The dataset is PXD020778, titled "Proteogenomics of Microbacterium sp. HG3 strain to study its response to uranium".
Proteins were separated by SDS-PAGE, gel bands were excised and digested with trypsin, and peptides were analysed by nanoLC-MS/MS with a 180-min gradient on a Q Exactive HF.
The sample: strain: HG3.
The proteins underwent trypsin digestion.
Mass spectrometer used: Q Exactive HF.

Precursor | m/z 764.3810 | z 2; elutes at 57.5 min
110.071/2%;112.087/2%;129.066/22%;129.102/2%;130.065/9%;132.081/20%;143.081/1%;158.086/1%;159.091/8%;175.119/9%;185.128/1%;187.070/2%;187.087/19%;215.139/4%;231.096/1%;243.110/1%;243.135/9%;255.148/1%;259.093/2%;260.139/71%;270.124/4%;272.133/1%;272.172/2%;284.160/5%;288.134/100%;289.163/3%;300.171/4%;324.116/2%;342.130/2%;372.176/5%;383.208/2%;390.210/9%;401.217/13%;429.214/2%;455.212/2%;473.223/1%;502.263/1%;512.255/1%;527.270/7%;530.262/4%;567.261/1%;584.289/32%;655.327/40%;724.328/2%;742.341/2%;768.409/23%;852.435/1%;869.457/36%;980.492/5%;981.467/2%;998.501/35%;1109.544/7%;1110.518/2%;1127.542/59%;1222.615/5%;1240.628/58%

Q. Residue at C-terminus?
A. R, arginine.

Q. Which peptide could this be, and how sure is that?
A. TWLEETLAGHTNR (99%)

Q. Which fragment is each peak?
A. 175.119 y1 +R; 289.163 y2 +N; 390.210 y3 +T; 527.270 y4 +H; 584.289 y5 +G; 655.327 y6 +A; 768.409 y7 +L; 869.457 y8 +T; 998.501 y9 +E; 1127.542 y10 +E; 1240.628 y11 +L; 288.134 b2 +TW; 401.217 b3 +L; 530.262 b4 +E; 272.133 y2-17; 567.261 y5-17; 852.435 y8-17; 980.492 y9-18; 981.467 y9-17; 1110.518 y10-17; 1222.615 y11-18; 270.124 b2-18; 383.208 b3-18; 512.255 b4-18; 742.341 b6-18; 260.139 a2; 502.263 a4; 129.066 AG internal; 185.128 LA internal; 215.139 TL internal; 231.096 ET internal; 243.135 LE internal; 259.093 EE internal; 300.171 WL internal; 372.176 LEE internal; 429.214 WLE internal; 473.223 LEET internal; 110.071 immonium H; 112.087 immonium R-17; 159.091 immonium W